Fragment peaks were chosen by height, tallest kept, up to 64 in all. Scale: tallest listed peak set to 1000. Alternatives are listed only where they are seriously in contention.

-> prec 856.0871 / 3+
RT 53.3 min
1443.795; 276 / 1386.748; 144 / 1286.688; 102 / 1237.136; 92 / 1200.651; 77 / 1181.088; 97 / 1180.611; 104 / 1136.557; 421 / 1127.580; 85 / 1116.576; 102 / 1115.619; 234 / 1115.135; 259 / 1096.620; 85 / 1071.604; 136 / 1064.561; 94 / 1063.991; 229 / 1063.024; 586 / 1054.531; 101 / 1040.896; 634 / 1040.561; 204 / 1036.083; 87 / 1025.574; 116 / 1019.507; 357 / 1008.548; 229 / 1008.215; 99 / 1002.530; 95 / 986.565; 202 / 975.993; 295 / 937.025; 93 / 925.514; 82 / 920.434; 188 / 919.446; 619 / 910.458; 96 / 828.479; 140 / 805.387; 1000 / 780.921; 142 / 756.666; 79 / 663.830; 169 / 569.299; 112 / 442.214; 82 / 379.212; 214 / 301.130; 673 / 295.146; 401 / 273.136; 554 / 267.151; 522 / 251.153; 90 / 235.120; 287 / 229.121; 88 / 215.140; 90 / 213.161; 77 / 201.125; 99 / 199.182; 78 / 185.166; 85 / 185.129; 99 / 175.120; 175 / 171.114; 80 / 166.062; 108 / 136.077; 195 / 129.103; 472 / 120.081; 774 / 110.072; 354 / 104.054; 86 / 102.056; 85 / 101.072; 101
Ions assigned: 102.056: imm. E, 120.081: imm. F, 175.120: y1, 201.125: internal SL, 229.121: internal EV, 267.151: a2, 295.146: b2, 379.212: y3, 442.214: b3, 663.830: y11++, 805.387: y14++, 919.446: y16++, 975.993: y17++, 1019.507: y18++, 1054.531: b9, 1063.024: y19++, 1136.557: y20++
Likeliest peptide: FFFSSLEVPADEAETFVRDFGR (very likely, 90%)
Elemental formula: C119H168N28O36 | Theoretical neutral mass: 2565.2176 Da | Precursor mass error: +8.5 ppm | Bond coverage: 10 of 21 | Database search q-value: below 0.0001 | Protein: Signal recognition particle receptor FtsY (ftsY, Q726P7) | Residues: 125-146

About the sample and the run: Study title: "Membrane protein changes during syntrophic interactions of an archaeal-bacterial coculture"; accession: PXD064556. The study covers Nitratidesulfovibrio vulgaris str. Hildenborough and Methanococcus maripaludis S2. Recorded for this sample: material: whole cells; medium: CCMA medium, anaerobic, 37 °C; time: stationary phase. Enzyme: trypsin. Fragmentation by HCD; spectra measured on Orbitrap Exploris 480.